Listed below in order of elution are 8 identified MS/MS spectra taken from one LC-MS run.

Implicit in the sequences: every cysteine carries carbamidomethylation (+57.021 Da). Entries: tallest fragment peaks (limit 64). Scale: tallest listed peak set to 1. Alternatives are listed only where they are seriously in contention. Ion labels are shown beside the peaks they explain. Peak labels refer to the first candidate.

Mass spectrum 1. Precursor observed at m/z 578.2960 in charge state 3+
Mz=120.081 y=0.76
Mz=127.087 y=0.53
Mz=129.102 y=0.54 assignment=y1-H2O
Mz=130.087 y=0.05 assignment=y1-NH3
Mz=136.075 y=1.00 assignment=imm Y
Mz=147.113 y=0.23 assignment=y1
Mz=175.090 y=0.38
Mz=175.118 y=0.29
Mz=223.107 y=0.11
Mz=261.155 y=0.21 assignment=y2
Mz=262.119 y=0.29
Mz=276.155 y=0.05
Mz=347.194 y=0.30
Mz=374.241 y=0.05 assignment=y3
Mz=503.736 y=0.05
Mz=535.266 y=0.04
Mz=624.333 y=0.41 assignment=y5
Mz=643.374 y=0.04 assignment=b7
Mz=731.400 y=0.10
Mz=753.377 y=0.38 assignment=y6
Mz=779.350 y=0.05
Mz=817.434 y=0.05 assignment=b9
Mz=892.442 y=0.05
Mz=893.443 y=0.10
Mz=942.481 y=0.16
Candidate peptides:
* KVGSISASSYESYLNK, probability 90%
Monoisotopic mass: 1731.8679 Da
Mass error: -1.0 ppm
Bond coverage: 7 of 15
Organism: Pseudomonas putida

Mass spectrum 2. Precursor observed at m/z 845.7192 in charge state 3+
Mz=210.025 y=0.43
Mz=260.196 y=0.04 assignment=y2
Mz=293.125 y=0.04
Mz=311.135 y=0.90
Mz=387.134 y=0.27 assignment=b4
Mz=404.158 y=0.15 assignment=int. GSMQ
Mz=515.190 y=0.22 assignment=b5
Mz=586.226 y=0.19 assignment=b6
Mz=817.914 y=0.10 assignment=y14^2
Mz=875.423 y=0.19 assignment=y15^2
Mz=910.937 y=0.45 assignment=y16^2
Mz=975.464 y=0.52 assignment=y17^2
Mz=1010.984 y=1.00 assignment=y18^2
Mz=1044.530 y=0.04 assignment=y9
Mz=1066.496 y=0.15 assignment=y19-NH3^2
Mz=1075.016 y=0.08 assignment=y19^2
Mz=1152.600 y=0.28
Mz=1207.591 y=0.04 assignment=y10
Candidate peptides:
* (pyro)-QGSMQAEADEANLYQAENRGELK, probability 90%
Monoisotopic mass: 2534.1343 Da
Mass error: +0.6 ppm
Bond coverage: 9 of 22
Organism: Pseudomonas putida

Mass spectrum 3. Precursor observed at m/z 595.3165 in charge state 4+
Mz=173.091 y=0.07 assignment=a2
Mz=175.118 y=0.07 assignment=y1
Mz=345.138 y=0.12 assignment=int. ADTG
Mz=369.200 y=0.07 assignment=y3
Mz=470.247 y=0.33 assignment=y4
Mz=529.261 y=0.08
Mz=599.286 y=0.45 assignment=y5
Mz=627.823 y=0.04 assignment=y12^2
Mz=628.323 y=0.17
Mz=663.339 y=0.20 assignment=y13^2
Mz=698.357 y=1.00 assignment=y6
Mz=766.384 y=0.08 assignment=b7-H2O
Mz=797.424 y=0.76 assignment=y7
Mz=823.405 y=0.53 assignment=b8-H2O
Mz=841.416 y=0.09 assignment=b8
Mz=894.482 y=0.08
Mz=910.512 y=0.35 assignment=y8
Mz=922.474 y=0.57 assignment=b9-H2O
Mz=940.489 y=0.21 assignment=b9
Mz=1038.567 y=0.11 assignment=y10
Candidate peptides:
* EALQRGEGVLADTGALVVETGHR, probability 99%
Monoisotopic mass: 2377.2350 Da
Mass error: +0.8 ppm
Bond coverage: 12 of 22
Organism: Pseudomonas putida

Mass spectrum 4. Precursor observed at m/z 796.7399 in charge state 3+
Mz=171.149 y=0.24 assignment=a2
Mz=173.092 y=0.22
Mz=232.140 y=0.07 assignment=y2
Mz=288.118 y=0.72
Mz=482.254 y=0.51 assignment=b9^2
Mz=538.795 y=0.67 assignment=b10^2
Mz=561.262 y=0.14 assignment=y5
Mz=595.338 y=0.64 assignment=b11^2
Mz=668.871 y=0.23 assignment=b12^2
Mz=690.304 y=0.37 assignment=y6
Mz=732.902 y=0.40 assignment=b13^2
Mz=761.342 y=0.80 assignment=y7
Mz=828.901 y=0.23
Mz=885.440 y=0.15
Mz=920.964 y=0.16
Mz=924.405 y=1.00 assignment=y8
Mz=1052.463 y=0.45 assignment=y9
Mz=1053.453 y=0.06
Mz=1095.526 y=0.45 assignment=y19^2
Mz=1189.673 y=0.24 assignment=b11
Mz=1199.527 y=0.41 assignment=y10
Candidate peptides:
* VVSAHRTPDLLFQYAEEAEGR, probability 99%
Monoisotopic mass: 2387.1870 Da
Mass error: +4.6 ppm
Bond coverage: 10 of 20
Organism: Pseudomonas putida

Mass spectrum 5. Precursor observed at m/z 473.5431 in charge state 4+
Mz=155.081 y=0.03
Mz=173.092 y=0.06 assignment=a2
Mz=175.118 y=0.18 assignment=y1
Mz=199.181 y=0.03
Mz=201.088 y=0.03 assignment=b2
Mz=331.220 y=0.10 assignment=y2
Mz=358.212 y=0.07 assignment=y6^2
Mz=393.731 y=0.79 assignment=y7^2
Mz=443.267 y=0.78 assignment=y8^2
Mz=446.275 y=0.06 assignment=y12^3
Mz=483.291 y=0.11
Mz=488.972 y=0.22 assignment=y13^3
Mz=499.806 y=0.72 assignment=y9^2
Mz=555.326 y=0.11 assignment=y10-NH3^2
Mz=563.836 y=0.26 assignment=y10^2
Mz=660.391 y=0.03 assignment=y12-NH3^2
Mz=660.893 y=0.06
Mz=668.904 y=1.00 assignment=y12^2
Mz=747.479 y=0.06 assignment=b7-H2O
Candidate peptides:
* EALLKPLQLVAGVVERR, probability 99%
Monoisotopic mass: 1890.1415 Da
Mass error: +1.0 ppm
Bond coverage: 10 of 16
Organism: Pseudomonas putida

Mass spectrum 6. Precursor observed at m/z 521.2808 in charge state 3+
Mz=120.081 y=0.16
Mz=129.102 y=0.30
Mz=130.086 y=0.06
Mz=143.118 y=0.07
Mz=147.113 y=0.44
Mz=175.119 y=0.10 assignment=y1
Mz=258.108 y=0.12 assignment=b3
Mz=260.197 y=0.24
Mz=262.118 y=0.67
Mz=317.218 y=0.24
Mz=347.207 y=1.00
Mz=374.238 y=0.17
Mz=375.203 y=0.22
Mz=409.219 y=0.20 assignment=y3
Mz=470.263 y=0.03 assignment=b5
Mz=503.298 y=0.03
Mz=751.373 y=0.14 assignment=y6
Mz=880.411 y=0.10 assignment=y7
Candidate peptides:
* ADAIVVLENDLYAR, probability 90%
Monoisotopic mass: 1560.8148 Da
Mass error: +3.7 ppm
Bond coverage: 6 of 13
Organism: Pseudomonas putida

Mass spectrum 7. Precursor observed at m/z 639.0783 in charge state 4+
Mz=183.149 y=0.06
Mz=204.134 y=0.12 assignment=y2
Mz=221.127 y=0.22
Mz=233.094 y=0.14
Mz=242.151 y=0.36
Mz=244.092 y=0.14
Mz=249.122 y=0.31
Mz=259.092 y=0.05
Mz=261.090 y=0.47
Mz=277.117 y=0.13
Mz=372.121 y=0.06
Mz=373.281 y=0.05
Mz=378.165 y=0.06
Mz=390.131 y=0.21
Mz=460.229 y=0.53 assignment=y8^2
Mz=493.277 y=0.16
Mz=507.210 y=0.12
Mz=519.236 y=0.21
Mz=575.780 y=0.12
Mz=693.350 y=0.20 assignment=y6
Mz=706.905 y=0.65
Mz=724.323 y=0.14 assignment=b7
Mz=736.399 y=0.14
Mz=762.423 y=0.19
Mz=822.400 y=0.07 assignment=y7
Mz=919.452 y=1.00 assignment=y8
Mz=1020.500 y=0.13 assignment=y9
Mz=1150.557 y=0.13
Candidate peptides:
* FAFSEAALDQVILQTPEFQVDGK, probability 90%
Monoisotopic mass: 2552.2799 Da
Mass error: +1.7 ppm
Bond coverage: 6 of 22
Organism: Pseudomonas putida

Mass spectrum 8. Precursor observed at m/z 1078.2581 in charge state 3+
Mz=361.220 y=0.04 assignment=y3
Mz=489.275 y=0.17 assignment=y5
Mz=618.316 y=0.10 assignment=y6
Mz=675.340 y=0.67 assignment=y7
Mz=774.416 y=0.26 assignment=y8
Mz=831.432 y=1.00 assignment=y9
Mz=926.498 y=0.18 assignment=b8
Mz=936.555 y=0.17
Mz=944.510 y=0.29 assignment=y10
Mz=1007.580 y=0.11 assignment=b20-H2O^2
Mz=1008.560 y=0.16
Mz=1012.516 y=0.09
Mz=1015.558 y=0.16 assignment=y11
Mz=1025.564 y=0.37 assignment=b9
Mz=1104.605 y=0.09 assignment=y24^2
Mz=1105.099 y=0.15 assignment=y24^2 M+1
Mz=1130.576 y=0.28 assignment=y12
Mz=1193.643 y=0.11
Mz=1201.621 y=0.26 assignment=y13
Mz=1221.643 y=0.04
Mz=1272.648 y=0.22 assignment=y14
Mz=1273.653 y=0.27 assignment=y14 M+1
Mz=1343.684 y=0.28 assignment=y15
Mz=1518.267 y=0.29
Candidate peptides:
* AVLLDLDWVPGKPVSLSVAAADALGVGEGASVR, probability 90%
Monoisotopic mass: 3231.7503 Da
Mass error: +0.7 ppm
Bond coverage: 14 of 32
Organism: Pseudomonas putida

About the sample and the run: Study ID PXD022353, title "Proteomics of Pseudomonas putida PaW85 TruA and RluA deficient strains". Species of origin: Pseudomonas putida KT2440. The sample: strain: PaW85 (KT2440 isogenic); material: whole cells; genotype: truA deletion; medium: M9 glucose + casamino acids; time: mid-log phase. Protease: trypsin. These spectra were measured on LTQ Orbitrap XL.